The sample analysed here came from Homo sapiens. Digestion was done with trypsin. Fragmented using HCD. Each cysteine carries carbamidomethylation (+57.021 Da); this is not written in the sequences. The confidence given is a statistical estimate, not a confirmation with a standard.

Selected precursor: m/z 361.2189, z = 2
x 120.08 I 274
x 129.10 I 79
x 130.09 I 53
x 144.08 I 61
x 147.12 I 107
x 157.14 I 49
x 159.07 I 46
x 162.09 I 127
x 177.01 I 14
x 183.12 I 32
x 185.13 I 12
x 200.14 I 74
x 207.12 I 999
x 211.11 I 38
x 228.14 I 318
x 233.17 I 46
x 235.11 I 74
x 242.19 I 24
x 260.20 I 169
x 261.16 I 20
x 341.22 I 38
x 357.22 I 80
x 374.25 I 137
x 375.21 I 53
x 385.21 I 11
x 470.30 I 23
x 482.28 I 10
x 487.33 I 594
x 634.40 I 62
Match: SFLNIK (65%) / SFINIK (25%) / SFLNLK (5%)
These differ only by I and L, which have the same mass.
Observed mass: 720.423 Da
Marked peaks (first sequence): 147.12 y1, 260.20 y2, 374.25 y3, 487.33 y4, 634.40 y5, 235.11 b2, 129.10 y1-H2O, 130.09 y1-NH3, 242.19 y2-H2O, 357.22 y3-NH3, 470.30 y4-NH3, 207.12 a2, 200.14 int(LN-CO), 228.14 int(LN), 233.17 int(FL-CO), 261.16 int(FL), 341.22 int(LNI), 375.21 int(FLN), 120.08 F immonium